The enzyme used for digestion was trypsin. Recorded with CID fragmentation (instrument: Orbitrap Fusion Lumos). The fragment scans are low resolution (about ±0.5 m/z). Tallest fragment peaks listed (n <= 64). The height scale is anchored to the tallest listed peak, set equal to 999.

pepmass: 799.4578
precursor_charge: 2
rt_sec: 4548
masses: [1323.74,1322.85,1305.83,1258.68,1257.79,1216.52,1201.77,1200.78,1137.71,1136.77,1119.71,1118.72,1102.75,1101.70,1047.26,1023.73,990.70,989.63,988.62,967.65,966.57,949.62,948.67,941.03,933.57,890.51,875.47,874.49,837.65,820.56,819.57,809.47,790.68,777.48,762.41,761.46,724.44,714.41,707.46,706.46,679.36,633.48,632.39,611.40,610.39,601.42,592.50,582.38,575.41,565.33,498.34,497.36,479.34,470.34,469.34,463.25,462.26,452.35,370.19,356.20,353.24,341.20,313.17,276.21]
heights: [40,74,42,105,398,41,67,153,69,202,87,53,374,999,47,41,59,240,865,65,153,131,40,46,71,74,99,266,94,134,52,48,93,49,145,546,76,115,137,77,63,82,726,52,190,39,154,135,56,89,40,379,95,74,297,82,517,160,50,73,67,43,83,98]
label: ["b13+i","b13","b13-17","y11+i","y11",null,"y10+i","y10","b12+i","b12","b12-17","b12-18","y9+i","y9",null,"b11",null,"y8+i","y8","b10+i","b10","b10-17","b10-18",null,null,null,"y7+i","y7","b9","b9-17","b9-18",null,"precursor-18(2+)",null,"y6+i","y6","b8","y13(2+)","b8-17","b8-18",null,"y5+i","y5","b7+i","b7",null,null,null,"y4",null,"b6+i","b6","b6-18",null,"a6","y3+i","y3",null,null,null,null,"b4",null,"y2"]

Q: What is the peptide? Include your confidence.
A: LGGLGVLNLEGLWTR
Probability: 99%

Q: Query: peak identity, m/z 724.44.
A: The signal at m/z 724.44 corresponds to b8, namely the first 8 residues (LGGLGVLN), charge 1+.